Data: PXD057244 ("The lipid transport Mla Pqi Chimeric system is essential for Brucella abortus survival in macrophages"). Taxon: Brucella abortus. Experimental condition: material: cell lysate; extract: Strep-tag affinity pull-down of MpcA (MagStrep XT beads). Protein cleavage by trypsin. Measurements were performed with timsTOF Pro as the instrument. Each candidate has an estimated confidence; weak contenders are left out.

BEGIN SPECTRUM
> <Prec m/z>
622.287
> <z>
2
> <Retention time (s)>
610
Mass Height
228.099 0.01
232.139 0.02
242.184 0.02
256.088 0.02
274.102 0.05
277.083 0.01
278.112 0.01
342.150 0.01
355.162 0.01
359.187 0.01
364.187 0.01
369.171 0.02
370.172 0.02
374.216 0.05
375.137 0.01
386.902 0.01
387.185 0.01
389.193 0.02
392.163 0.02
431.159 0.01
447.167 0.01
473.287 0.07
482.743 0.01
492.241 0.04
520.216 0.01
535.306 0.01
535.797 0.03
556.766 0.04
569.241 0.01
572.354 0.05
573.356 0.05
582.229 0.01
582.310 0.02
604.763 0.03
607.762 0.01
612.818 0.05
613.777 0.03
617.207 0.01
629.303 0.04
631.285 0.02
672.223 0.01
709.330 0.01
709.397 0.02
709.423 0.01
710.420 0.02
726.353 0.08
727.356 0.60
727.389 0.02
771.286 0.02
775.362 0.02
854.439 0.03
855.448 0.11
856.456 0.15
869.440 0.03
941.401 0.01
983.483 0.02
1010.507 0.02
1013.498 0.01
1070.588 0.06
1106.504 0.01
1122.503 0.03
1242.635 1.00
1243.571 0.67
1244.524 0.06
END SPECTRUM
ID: MENC[Carbamidomethyl]HVVAQR, probability 0.90
Modifications: carbamidomethylation on C4
Molecular formula: C49H82N18O16S2
Matched intensity: 27%
Backbone bonds with an ion: 8 of 9
Protein match: Large ribosomal subunit protein uL3 (rplC, Q57CQ8)
Measured neutral mass: 1242.559 Da
Residues the ladder does not order: Q9-R10
Peak assignments: 374.22 [y3]; 375.14 [b3]; 473.29 [y4]; 492.24 [y8^2]; 556.77 [y9^2]; 572.35 [y5]; 613.78 [parent-NH3^2]; 672.22 [b5]; 709.42 [y6]; 771.29 [b6]; 869.44 [y7]; 941.40 [b8]; 983.48 [y8]; 1243.57 [parent]
Probably co-isolated: GDTIKPGPQDGR, charge 2, m/z 620.82; its peaks: 232.14 [y2]; 274.10 [b3]; 387.19 [b4]; 629.30 [y6]; 726.35 [y7]